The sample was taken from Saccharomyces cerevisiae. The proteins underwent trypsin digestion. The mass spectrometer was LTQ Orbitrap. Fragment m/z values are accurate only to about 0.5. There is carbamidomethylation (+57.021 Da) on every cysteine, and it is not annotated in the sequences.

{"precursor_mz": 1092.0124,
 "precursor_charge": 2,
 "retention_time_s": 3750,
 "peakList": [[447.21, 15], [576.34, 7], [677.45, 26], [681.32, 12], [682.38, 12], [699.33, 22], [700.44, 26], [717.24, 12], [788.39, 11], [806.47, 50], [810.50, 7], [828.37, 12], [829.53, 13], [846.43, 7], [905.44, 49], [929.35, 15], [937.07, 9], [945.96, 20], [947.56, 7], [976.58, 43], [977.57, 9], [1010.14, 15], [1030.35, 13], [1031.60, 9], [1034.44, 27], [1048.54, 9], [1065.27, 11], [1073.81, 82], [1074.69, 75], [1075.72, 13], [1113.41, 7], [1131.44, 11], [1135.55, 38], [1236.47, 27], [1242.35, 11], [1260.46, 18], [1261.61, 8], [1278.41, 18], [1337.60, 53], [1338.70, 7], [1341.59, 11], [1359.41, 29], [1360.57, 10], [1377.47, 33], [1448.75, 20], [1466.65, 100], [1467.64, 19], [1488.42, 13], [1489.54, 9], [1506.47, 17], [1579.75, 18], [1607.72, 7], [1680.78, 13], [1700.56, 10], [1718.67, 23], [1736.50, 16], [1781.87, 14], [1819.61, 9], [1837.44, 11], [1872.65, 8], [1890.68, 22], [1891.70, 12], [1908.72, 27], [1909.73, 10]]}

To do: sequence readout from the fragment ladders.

The precursor, m/z 1092.0124 with charge state 2+, has neutral mass 2182.010 Da.

Start at 19.018 (water plus a proton) and follow the y series from the C-terminus:
y ion 447.21: +428.19 = residues left unassigned
y ion 677.45: +230.24 = a gap that fits D + D, or E + T, or M + V (order open)
y ion 806.47: +129.02 = E
y ion 905.44: +98.97 = V
y ion 1034.44: +129.00 = E
y ion 1135.55: +101.11 = T
y ion 1236.47: +100.92 = T
y ion 1337.60: +101.13 = T
y ion 1466.65: +129.05 = E
y ion 1579.75: +113.10 = L/I
y ion 1680.78: +101.03 = T
y ion 1781.87: +101.09 = T
Interval from the last y ion to the full peptide (MH+): 401.15 = residues left unassigned

Start at 1.007 (a proton) and follow the b series from the N-terminus:
b ion 717.24: +716.23 = residues left unassigned
b ion 846.43: +129.19 = E
b ion 947.56: +101.13 = T
b ion 1048.54: +100.98 = T
b ion 1278.41: +229.87 = a gap that fits D + D, or E + T, or M + V (order open)
b ion 1377.47: +99.06 = V
b ion 1506.47: +129.00 = E
b ion 1607.72: +101.25 = T
b ion 1736.50: +128.78 = E
b ion 1908.72: +172.22 = a gap that fits A + T, or D + G (order open)
The whole peptide (MH+ - H2O) lies 256.29 above the last b ion, matching tentatively K/Q + K/Q

So far the sequence reads [gap 401.15]TTLETTTEVETE[gap 172.22][gap 256.29], with masses in place of the unread parts. L = Leu or Ile.

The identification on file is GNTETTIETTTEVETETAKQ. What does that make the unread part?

The gap of 401.15 is GNTE, calculated 401.155.
The gap of 172.22 is TA, calculated 172.085.
The gap of 256.29 is KQ, calculated 256.154.
Peptide mass: 2182.012 Da (calculated).

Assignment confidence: 99%
Annotated peaks: 447.21 y4, 677.45 y6, 699.33 b7-H2O, 700.44 b7-NH3, 717.24 b7, 788.39 y7-H2O, 806.47 y7, 828.37 b8-H2O, 846.43 b8, 905.44 y8, 929.35 b9-H2O, 947.56 b9, 1030.35 b10-H2O, 1034.44 y9, 1048.54 b10, 1131.44 b11-H2O, 1135.55 y10, 1236.47 y11, 1260.46 b12-H2O, 1261.61 b12-H2O isotope, 1278.41 b12, 1337.60 y12, 1338.70 y12 isotope, 1377.47 b13, 1466.65 y13, 1467.64 y13 isotope, 1506.47 b14, 1579.75 y14, 1607.72 b15, 1680.78 y15, 1718.67 b16-H2O, 1736.50 b16, 1781.87 y16, 1890.68 b18-H2O, 1891.70 b18-H2O isotope, 1908.72 b18, 1909.73 b18 isotope